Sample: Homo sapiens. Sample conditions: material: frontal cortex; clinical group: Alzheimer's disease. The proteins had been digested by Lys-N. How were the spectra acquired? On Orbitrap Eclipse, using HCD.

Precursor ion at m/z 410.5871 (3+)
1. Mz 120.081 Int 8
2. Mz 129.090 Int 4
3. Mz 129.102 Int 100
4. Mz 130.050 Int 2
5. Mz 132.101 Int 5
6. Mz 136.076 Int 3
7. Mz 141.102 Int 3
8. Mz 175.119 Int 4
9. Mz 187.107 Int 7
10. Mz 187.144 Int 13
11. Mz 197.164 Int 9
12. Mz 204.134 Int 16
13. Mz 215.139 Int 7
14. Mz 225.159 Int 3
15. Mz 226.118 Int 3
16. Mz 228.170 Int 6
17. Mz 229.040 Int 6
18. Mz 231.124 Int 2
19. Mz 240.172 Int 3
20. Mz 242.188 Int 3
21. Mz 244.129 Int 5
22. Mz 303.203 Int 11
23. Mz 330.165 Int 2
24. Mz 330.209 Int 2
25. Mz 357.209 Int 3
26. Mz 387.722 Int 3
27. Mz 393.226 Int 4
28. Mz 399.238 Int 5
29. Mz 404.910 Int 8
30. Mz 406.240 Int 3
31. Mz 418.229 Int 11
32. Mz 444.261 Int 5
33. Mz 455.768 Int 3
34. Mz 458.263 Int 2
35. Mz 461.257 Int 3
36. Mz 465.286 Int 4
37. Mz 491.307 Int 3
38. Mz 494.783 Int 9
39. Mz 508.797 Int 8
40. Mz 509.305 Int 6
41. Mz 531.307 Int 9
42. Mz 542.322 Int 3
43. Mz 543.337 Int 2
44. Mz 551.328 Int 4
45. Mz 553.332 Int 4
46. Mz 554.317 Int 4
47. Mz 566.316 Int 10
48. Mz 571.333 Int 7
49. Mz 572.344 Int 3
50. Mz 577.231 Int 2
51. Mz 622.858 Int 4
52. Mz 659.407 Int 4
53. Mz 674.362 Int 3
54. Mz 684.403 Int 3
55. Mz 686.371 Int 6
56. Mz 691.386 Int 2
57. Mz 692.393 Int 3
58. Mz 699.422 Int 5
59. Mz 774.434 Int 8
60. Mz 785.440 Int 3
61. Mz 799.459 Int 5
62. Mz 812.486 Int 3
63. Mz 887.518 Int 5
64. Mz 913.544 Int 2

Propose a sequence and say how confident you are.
{"KLTLDKLDVKG": "very high"}

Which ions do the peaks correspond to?
204.134 → y2
418.229 → y4
303.203 → y3
494.783 → y9++
531.307 → y5
774.434 → y7
404.910 → precursor-NH3+++
187.107 → y2-NH3
887.518 → y8
444.261 → y8++
554.317 → b5-NH3
551.328 → y10++
659.407 → y6
553.332 → b5-H2O
455.768 → b8-NH3++
387.722 → y7++
225.159 → b2-NH3
357.209 → LDK internal
542.322 → y10-H2O++
242.188 → b2
330.209 → y6++
330.165 → TLD internal
458.263 → TLDK internal

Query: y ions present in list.
y2, y3, y4, y5, y6, y7, y8, y9 and y10.

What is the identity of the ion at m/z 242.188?
The ion observed at m/z 242.188 is b2. It represents the first 2 residues (KL), charge 1+.

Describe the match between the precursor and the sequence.
m/z calculated: 410.5870. Resulting error: +0.3 ppm.